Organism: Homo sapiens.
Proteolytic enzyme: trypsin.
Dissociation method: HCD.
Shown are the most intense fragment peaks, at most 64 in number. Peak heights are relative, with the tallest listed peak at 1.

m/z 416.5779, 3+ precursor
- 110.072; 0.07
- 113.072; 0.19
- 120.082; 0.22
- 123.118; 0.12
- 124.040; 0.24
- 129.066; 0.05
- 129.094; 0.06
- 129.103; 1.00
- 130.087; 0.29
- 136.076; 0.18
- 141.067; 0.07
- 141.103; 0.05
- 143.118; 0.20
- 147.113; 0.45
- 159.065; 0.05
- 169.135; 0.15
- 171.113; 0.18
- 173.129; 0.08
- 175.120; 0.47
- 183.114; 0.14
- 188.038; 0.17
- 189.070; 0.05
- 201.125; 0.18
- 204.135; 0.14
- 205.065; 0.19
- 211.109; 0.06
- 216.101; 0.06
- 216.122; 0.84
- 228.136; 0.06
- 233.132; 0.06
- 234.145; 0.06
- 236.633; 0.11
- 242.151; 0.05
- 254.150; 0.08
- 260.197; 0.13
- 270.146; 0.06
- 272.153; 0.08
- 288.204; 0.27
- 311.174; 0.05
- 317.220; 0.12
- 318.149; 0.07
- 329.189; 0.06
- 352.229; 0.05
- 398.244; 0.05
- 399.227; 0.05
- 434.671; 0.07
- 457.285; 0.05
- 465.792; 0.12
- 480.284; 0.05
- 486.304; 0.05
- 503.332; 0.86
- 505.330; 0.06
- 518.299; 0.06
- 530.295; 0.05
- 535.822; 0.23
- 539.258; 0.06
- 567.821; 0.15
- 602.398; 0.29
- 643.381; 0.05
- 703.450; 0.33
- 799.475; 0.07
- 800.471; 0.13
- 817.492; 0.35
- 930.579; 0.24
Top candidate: LGM(ox)LNTVSKIR
Estimated probability: 99%
Lower-ranked matches: none
Modified residues: oxidation on M3; Formula: C53H98N16O16S; Precursor mass error: +4.1 ppm; Matched intensity: 39%; Source protein: Endophilin-A3 (SH3GL3, Q99963); Protein positions: 68-78; Organism: Homo sapiens; Neutral mass: 1246.712 Da; Stretches of unproven order: S8-K9
Identified fragments:
- 110.072; 0.07 unassigned
- 113.072; 0.19 unassigned
- 120.082; 0.22 unassigned
- 123.118; 0.12 unassigned
- 124.040; 0.24 unassigned
- 129.066; 0.05 unassigned
- 129.094; 0.06 unassigned
- 129.103; 1.00 unassigned
- 130.087; 0.29 unassigned
- 136.076; 0.18 unassigned
- 141.067; 0.07 unassigned
- 141.103; 0.05 unassigned
- 143.118; 0.20 a2+
- 147.113; 0.45 unassigned
- 159.065; 0.05 unassigned
- 169.135; 0.15 unassigned
- 171.113; 0.18 b2+
- 173.129; 0.08 unassigned
- 175.120; 0.47 y1+
- 183.114; 0.14 unassigned
- 188.038; 0.17 unassigned
- 189.070; 0.05 unassigned
- 201.125; 0.18 unassigned
- 204.135; 0.14 unassigned
- 205.065; 0.19 unassigned
- 211.109; 0.06 unassigned
- 216.101; 0.06 unassigned
- 216.122; 0.84 unassigned
- 228.136; 0.06 unassigned
- 233.132; 0.06 unassigned
- 234.145; 0.06 unassigned
- 236.633; 0.11 unassigned
- 242.151; 0.05 unassigned
- 254.150; 0.08 b3-CH4SO+
- 260.197; 0.13 unassigned
- 270.146; 0.06 unassigned
- 272.153; 0.08 unassigned
- 288.204; 0.27 y2+
- 311.174; 0.05 unassigned
- 317.220; 0.12 unassigned
- 318.149; 0.07 b3+
- 329.189; 0.06 unassigned
- 352.229; 0.05 y6++
- 398.244; 0.05 unassigned
- 399.227; 0.05 unassigned
- 434.671; 0.07 unassigned
- 457.285; 0.05 unassigned
- 465.792; 0.12 y8++
- 480.284; 0.05 unassigned
- 486.304; 0.05 y4-NH3+
- 503.332; 0.86 y4+
- 505.330; 0.06 unassigned
- 518.299; 0.06 unassigned
- 530.295; 0.05 unassigned
- 535.822; 0.23 y10-CH4SO++
- 539.258; 0.06 unassigned
- 567.821; 0.15 y10++
- 602.398; 0.29 y5+
- 643.381; 0.05 unassigned
- 703.450; 0.33 y6+
- 799.475; 0.07 y7-H2O+
- 800.471; 0.13 y7-NH3+
- 817.492; 0.35 y7+
- 930.579; 0.24 y8+